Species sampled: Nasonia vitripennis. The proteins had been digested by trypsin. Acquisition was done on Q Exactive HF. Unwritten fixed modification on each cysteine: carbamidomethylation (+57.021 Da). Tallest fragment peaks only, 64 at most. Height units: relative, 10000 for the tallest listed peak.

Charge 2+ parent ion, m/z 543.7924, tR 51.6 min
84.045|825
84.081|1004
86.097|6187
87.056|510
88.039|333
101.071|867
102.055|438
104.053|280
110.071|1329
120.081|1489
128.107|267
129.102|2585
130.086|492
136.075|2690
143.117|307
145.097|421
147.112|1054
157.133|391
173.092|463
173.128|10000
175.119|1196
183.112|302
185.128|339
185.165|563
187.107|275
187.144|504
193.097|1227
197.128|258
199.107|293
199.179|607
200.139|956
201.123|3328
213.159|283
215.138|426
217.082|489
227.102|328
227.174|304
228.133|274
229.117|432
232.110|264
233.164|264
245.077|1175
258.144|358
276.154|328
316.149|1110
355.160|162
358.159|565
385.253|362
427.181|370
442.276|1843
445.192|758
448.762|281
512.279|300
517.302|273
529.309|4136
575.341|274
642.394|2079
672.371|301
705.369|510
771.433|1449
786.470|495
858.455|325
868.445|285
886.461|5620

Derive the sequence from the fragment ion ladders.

The precursor is at m/z 543.7924, its charge is 2+, and its neutral mass is 1085.570 Da.

y series, read from the C-terminus, beginning at water plus a proton (19.018):
y1 175.119: +156.101 = R
y3 385.253: +210.134 = possibly L/I + P
y4 442.276: +57.023 = G
y5 529.309: +87.033 = S
y6 642.394: +113.085 = L/I
y7 771.433: +129.039 = E
y8 886.461: +115.028 = D
Remainder from the last y ion to MH+: 200.12 = possibly L/I + S, or T + V

b ions, from the N-terminus, starting at a proton (1.007):
b2 201.123: +200.116 = possibly L/I + S, or T + V
b3 316.149: +115.026 = D
b4 445.192: +129.043 = E

Putting the steps together: [200.116 Da]DELSG[210.134 Da]R. This is not a full sequence. Read L as L or I.

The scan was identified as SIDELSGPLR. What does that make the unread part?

The gap of 200.116 is SI, calculated 200.116.
The gap of 210.134 is PL, calculated 210.137.
Its calculated mass is 1085.572 Da, and the precursor gives 1085.570.

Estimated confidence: confident
Peak annotations:
84.045  immonium E-H2O
86.097  immonium L/I
88.039  immonium D
102.055  immonium E
173.128  a2+
175.119  y1+
183.112  b2-H2O+
201.123  b2+
217.082  DE-CO internal
229.117  ID internal
245.077  DE internal
258.144  LSG internal
316.149  b3+
358.159  IDE internal
385.253  y3+
427.181  b4-H2O+
442.276  y4+
445.192  b4+
512.279  y5-NH3+
529.309  y5+
642.394  y6+
771.433  y7+
868.445  y8-H2O+
886.461  y8+